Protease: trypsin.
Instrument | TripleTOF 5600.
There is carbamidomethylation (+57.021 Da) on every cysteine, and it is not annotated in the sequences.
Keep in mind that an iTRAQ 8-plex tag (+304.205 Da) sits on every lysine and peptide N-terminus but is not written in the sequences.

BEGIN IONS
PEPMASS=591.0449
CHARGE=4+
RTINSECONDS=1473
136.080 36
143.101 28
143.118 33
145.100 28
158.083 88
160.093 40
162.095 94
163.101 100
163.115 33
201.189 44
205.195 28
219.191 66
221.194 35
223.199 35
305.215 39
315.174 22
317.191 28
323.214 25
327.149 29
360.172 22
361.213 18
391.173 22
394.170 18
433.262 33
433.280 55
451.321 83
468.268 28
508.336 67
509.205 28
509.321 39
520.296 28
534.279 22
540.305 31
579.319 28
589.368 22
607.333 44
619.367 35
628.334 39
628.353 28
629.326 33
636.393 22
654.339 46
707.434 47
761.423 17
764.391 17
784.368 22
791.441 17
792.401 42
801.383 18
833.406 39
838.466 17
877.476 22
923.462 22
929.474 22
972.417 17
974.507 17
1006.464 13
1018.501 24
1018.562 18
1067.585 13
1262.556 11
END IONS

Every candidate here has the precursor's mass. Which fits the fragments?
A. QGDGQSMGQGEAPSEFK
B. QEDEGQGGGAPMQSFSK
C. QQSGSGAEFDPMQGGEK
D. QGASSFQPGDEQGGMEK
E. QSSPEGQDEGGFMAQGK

It is E, QSSPEGQDEGGFMAQGK. For the b and y ions, the match counts are 1 for A, 1 for B, 2 for C, 1 for D and 9 for E.

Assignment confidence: near certain, 99%
Interpreted peaks: y1 = 451.321; y2 = 508.336; y4 = 707.434; b3 = 607.333; y3-NH3 = 619.367; b1 = 433.262; b2 = 520.296; b7 = 1018.501; y3 = 636.393; y5 = 838.466; b9 = 1262.556